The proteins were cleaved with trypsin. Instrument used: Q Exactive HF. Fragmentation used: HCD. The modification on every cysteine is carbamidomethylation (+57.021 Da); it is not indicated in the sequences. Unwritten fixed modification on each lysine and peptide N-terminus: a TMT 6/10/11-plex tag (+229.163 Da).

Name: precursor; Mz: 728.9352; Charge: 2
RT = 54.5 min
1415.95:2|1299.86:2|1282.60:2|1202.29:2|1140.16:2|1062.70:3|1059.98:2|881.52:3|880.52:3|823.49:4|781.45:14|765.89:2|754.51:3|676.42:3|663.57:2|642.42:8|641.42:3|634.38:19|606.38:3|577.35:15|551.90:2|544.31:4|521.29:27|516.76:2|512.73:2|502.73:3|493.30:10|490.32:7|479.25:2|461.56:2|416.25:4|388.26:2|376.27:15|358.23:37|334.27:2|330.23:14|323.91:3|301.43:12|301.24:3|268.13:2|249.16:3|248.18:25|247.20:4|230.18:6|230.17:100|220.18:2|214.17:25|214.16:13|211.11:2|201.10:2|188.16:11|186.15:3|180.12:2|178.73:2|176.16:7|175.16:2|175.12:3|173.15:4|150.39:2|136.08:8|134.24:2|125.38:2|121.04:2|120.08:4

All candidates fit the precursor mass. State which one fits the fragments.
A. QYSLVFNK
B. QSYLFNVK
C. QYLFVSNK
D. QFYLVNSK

Selected: C, QYLFVSNK.

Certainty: confident
Peak identities: [(376.27, "y(1)+"), (490.32, "y(2)+"), (577.35, "y(3)+"), (676.42, "y(4)+"), (823.49, "y(5)+"), (358.23, "b(1)+"), (521.29, "b(2)+"), (634.38, "b(3)+"), (781.45, "b(4)+"), (880.52, "b(5)+"), (330.23, "a(1)+"), (493.30, "a(2)+"), (606.38, "a(3)+"), (120.08, "imm. F"), (136.08, "imm. Y"), (230.17, "whole tag"), (881.52, "b(5)+ M+1")]